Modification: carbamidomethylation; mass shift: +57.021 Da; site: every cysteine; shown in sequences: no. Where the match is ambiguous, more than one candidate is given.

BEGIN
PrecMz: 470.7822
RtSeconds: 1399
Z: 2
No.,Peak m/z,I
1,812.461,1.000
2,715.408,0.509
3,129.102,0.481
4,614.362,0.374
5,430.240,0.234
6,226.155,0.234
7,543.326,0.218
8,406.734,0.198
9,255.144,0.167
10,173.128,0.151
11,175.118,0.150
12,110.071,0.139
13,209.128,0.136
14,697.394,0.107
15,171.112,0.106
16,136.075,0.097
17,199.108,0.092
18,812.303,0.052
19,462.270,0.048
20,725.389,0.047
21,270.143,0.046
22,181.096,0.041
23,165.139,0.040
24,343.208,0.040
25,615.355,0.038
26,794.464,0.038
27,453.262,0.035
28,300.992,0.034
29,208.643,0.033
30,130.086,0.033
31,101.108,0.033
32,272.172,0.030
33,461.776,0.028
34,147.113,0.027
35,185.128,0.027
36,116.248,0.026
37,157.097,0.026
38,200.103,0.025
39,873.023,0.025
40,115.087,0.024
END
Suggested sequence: KPTALSAPR
Chance of being right: 99%
Mods: none; Molecular formula: C41H73N13O12; Calculated monoisotopic mass: 939.5502 Da; Error: -0.3 ppm; Bond coverage: 8 of 8; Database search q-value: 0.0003; Source protein: MOB kinase activator 3A (MOB3A, Q96BX8); Position in protein: 109-117; Organism: Homo sapiens; Neutral mass: 939.550 Da
Fragment annotation: 101.11 -> a1; 171.11 -> int. PT-28; 175.12 -> y1; 181.10 -> int. PT-18; 185.13 -> int. AL; 199.11 -> int. PT; 209.13 -> b2-17; 226.16 -> b2; 255.14 -> y2-17; 270.14 -> int. PTA; 272.17 -> y2; 343.21 -> y3; 406.73 -> y8(2+); 430.24 -> y4; 461.78 -> parent-18(2+); 462.27 -> parent-17(2+); 543.33 -> y5; 614.36 -> y6; 697.39 -> y7-18; 715.41 -> y7; 812.46 -> y8

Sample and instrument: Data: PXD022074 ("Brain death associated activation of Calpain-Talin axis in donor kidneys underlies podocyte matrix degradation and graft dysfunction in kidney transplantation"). Species sampled: Homo sapiens. Recorded for this sample: run type: fraction series; material: kidney cortex biopsy, pooled; fraction: gel slice 19. The peptides come from proteins digested with trypsin. MS instrument: Q Exactive HF.